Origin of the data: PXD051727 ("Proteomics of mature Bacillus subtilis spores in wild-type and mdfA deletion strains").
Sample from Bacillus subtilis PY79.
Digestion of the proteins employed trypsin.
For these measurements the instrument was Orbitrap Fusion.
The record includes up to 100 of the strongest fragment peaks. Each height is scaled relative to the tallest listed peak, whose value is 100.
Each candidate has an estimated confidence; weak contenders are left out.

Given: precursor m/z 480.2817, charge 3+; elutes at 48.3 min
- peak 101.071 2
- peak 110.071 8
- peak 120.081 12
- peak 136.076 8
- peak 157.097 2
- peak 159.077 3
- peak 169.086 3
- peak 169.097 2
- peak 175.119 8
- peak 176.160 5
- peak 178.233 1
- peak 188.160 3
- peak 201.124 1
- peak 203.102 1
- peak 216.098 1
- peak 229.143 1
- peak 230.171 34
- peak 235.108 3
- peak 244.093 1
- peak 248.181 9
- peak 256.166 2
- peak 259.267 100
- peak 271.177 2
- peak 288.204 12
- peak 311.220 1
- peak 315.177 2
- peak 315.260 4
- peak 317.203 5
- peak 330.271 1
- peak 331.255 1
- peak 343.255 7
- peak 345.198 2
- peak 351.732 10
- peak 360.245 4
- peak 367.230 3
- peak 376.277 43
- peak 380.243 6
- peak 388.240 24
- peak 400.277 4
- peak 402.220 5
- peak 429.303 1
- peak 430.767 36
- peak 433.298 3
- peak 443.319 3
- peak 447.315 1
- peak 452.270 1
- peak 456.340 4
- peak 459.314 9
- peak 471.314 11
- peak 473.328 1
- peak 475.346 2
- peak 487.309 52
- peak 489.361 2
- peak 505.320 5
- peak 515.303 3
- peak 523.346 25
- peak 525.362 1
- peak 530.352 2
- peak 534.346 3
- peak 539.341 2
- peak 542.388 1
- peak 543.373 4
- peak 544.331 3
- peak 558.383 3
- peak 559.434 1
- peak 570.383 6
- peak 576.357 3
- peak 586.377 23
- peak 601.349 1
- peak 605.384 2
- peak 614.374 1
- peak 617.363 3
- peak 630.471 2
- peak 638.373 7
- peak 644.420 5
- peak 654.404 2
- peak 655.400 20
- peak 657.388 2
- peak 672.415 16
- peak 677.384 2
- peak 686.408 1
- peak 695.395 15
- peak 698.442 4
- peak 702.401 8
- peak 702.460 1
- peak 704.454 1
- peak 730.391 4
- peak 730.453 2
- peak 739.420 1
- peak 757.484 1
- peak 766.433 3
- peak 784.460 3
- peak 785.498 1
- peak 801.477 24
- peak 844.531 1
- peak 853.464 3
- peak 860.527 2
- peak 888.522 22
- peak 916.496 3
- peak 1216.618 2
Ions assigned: 376.28: y1, 523.35: y2, 638.37: y3, 695.40: y4, 766.43: y5, 853.46: y6, 317.20: b1, 388.24: b2, 487.31: b3, 586.38: b4, 916.50: b8, 677.38: y4-H2O, 655.40: b5-H2O, 360.25: a2, 459.31: a3, 558.38: a4, 216.10: internal-SAG, 244.09: internal-AGD, 120.08: imm. F, 230.17: whole tag
Candidate: (tmt)-SAVVSAGDFK(tmt)
How sure: high, 99%
Mods: a TMT 6/10/11-plex tag on the N-terminus and a TMT 6/10/11-plex tag on K10 | Formula: C59[13C]8H109N13[15N]2O19 | Bond coverage: 9 of 9 | Taxon: Bacillus subtilis | Observed mass: 1437.823 Da
Looks chimeric with: (tmt)-LGAVQYAEK(tmt) (3+, m/z 479.62): 400.28: b2, 471.31: b3, 505.32: y2, 570.38: b4, 576.36: y3, 698.44: b5, 739.42: y4